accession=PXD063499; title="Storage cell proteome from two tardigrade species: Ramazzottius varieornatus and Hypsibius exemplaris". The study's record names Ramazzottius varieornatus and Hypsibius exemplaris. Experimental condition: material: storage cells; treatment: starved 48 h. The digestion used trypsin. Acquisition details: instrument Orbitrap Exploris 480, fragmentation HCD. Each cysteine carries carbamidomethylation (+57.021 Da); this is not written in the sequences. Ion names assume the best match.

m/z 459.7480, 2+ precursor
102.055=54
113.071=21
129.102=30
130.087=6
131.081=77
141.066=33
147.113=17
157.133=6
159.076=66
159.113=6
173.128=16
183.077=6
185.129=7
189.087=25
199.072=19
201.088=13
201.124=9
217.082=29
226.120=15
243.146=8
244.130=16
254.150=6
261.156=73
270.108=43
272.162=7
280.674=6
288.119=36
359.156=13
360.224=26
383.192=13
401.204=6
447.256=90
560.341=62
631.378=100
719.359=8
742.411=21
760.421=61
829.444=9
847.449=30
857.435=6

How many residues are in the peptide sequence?
It contains 9 residues.

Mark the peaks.
- E immonium, 102.055
- y1-H2O, 129.102
- y1-NH3, 130.087
- a2, 131.081
- b2-H2O, 141.066
- y1, 147.113
- internal-AL-CO, 157.133
- b2, 159.076
- internal-LS-CO, 173.128
- internal-EA-H2O, 183.077
- internal-AL, 185.129
- internal-SE-CO, 189.087
- internal-SE-H2O, 199.072
- internal-EA, 201.088
- internal-LS, 201.124
- internal-SE, 217.082
- y2-H2O, 243.146
- y2-NH3, 244.130
- y2, 261.156
- b3-H2O, 270.108
- y5-NH3++, 272.162
- y5++, 280.674
- b3, 288.119
- b4, 359.156
- y3, 360.224
- internal-SEAL, 401.204
- y4, 447.256
- y5, 560.341
- y6, 631.378
- y7-H2O, 742.411
- y7, 760.421
- y8-H2O, 829.444
- y8, 847.449

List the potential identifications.
ASEALSVNK
Posterior probability: 0.99
Alternatives: none

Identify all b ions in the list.
b2, b3 and b4.